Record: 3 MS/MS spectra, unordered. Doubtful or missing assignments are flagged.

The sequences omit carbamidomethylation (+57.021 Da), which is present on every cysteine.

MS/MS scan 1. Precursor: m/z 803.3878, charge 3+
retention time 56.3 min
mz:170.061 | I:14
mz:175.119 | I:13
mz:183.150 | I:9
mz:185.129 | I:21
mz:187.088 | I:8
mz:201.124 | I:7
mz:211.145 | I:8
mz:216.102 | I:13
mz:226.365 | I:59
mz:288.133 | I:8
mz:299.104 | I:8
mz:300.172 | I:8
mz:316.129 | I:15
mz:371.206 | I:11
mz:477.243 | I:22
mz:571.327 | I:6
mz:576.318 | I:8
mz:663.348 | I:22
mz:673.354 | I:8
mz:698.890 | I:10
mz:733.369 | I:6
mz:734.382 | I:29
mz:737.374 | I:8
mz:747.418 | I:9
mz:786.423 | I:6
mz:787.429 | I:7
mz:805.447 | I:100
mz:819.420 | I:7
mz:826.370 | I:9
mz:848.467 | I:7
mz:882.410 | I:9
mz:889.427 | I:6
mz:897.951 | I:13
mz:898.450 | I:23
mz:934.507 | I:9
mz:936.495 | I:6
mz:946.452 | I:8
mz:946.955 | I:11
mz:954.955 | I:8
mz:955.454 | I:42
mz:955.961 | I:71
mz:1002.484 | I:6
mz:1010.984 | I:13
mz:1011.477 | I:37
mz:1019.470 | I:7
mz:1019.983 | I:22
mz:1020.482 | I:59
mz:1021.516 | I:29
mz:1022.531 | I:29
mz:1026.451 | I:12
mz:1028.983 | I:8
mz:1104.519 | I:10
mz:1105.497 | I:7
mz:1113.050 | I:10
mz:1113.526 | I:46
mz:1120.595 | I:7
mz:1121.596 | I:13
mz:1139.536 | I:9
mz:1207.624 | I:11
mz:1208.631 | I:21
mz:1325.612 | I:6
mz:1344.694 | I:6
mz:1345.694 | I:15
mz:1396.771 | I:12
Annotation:
| m/z | ion |
|---|---|
| 175.119 | y1+ |
| 185.129 | b2+ |
| 371.206 | b3+ |
| 477.243 | y4+ |
| 576.318 | y5+ |
| 663.348 | y6+ |
| 734.382 | y7+ |
| 737.374 | y14++ |
| 889.427 | y17-NH3++ |
| 897.951 | y17++ |
| 898.450 | y17++ isotope |
| 934.507 | y9+ |
| 946.452 | y18-NH3++ |
| 946.955 | y18-NH3++ isotope |
| 954.955 | y18++ |
| 1010.984 | y19-NH3++ |
| 1019.470 | y19++ |
| 1021.516 | y10+ |
| 1120.595 | y11+ |
| 1207.624 | y12+ |
| 1344.694 | y13+ |
Sequence: ALWENGTYQ(+0.98)HSVSSLASVSSQR
Reliability: 0.55
Alternative assignments: ALWEN(+0.98)GTYQHSVSSLASVSSQR - 0.45

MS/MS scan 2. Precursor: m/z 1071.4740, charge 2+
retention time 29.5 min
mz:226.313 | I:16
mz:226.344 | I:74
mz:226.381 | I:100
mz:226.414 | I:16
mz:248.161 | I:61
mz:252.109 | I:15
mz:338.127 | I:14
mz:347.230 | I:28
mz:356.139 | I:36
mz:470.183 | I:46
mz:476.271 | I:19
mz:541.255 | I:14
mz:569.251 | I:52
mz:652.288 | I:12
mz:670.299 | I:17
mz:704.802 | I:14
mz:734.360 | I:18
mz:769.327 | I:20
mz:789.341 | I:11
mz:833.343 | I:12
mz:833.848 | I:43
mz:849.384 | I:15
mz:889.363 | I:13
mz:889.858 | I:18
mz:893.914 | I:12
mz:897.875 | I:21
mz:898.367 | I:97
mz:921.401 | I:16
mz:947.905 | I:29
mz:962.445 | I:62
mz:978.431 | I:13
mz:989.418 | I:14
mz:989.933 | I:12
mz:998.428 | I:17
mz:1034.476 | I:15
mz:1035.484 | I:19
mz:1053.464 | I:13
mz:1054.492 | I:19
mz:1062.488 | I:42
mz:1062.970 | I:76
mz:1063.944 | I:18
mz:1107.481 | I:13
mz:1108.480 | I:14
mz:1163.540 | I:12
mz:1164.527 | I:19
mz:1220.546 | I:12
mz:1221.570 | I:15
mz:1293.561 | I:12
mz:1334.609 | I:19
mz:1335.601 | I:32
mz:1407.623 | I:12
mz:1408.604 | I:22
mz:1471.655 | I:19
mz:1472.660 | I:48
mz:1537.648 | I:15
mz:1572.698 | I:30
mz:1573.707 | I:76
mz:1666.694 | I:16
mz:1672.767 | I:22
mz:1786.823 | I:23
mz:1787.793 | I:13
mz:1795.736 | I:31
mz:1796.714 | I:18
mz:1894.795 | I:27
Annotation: none
Sequence: unknown

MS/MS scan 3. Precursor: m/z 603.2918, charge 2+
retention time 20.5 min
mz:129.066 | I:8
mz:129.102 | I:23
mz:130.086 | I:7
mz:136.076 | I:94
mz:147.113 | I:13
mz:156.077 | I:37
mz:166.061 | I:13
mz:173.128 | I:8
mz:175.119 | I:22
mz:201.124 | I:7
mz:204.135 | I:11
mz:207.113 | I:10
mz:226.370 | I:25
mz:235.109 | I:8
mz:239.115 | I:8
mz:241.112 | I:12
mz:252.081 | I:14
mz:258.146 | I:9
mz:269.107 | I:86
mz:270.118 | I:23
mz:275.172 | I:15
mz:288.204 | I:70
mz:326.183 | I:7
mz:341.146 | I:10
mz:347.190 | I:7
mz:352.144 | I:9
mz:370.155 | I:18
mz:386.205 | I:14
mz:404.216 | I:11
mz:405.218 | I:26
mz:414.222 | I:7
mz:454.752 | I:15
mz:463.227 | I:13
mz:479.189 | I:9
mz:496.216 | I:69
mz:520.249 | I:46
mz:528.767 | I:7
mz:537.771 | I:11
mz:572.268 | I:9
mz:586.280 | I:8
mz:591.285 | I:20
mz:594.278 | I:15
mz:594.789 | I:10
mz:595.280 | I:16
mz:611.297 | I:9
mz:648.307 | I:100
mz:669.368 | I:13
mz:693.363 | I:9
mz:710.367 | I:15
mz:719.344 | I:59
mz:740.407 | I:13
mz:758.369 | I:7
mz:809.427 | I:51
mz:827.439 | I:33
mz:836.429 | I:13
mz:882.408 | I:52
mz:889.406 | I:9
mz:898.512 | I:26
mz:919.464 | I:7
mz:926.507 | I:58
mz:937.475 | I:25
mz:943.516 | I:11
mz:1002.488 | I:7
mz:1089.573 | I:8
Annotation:
| m/z | ion |
|---|---|
| 156.077 | y1+ |
| 241.112 | a2+ |
| 269.107 | b2+ |
| 270.118 | y2+ |
| 341.146 | internal-PEN |
| 352.144 | b3-H2O+ |
| 370.155 | b3+ |
| 404.216 | b7++ |
| 479.189 | y4-NH3+ |
| 496.216 | y4+ |
| 528.767 | y9-H2O++ |
| 537.771 | y9++ |
| 595.280 | y5+ |
| 611.297 | b5+ |
| 710.367 | b6+ |
| 836.429 | y7+ |
| 919.464 | y8-H2O+ |
| 937.475 | y8+ |
Sequence: MHTLQVPENH
Reliability: 0.99
Alternative assignments: none

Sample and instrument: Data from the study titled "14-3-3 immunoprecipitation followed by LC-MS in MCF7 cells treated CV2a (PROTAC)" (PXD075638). The sample analysed here came from Homo sapiens. Proteins were proteolysed with trypsin. Spectra from Orbitrap Exploris 480, fragmentation method HCD.